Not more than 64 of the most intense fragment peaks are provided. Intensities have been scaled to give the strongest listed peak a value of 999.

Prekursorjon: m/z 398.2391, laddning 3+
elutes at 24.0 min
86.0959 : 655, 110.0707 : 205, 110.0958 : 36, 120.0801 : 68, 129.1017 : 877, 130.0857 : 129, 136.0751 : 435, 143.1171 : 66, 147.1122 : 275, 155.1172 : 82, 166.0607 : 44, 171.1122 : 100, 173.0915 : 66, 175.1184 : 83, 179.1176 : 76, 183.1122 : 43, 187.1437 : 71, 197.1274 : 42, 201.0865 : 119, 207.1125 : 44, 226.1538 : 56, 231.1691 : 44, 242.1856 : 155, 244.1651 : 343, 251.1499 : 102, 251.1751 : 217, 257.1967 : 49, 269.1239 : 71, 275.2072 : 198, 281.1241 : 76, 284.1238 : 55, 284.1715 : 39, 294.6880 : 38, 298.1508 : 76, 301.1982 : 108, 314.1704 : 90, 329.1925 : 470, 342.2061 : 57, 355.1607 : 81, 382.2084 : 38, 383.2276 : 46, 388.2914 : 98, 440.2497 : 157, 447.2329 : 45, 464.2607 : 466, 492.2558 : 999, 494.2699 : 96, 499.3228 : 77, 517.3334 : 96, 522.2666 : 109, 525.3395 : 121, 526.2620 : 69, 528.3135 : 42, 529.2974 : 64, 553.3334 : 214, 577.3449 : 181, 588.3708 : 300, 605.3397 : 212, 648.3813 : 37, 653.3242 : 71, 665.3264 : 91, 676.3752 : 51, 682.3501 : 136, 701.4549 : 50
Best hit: RTAYLAELKK
Match confidence: 0.99
Theoretical neutral mass: 1191.6976 Da | Error: -1.7 ppm | Matched intensity: 64% | Bonds covered: 7 of 9 | Neutral mass: 1191.695 Da
Interpreted peaks: 492.26 [b4]; 129.10 [y1-H2O]; 86.10 [imm(L/I)]; 329.19 [b3]; 464.26 [a4]; 136.08 [imm(Y)]; 588.37 [y5]; 147.11 [y1]; 605.34 [b5]; 275.21 [y2]; 577.34 [a5]; 242.19 [int LK]; 130.09 [y1-NH3]; 201.09 [int AE]; 301.20 [a3]; 388.29 [y3]; 517.33 [y4]; 314.17 [int LAE]; 499.32 [y4-H2O]; 173.09 [int TA]; 676.38 [b6]; 701.45 [y6]; 257.20 [y2-H2O]; 294.69 [y5++]; 648.38 [a6]

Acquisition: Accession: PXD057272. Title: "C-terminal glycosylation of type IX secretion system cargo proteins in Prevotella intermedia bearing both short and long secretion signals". This one is from Prevotella intermedia ATCC 25611 = DSM 20706. Experimental condition: strain: ATCC 25611; medium: brain-heart infusion and tryptic soy broth with hemin, vitamin K and cysteine; time: 24 h growth. Proteins were cut into peptides with trypsin. The instrument was Orbitrap Fusion Lumos.